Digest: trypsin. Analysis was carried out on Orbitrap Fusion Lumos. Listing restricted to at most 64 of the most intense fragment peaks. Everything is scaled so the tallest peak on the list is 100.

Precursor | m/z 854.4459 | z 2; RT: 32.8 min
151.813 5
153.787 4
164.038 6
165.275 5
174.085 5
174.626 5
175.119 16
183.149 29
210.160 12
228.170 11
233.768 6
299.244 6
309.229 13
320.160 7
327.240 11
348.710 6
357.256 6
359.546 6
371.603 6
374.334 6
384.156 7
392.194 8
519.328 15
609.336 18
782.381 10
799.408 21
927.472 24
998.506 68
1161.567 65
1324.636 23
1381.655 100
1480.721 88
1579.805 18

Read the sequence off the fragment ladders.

Since the precursor at m/z 854.4459 has charge 2+, its neutral mass is 1706.877 Da.

y ions, from the C-terminus, starting at water plus a proton (19.018):
y1 175.119: +156.101 = R
y 609.336: +434.217 = an unread stretch
y 799.408: +190.072 = W(+3.99)
y 927.472: +128.064 = Q
y 998.506: +71.034 = A
y 1161.567: +163.061 = Y
y 1324.636: +163.069 = Y
y 1381.655: +57.019 = G
y 1480.721: +99.066 = V
y 1579.805: +99.084 = V
Interval from the last y ion to the full peptide (MH+): 128.08 = K

b series, reading in from the N-terminus, initial value a proton (1.007):
b2 228.170: +227.163 = possibly K + V (order not shown)
b3 327.240: +99.070 = V

What the steps support is KVVGYYAQW[+3.9949]{434.217}R; they leave the rest open.

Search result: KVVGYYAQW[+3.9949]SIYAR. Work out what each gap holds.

The gap of 434.217 is SIYA, calculated 434.217.
Its calculated mass is 1706.878 Da, and the precursor gives 1706.877.

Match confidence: high
Ions assigned:
ion	m/z
y1	175.119
b2-H2O	210.160
b2	228.170
a3	299.244
b3-H2O	309.229
internal-VGY	320.160
b3	327.240
internal-GYY	384.156
y3-NH3	392.194
y5	609.336
y6-NH3	782.381
y6	799.408
y7	927.472
y8	998.506
y9	1161.567
y10	1324.636
y11	1381.655
y12	1480.721
y13	1579.805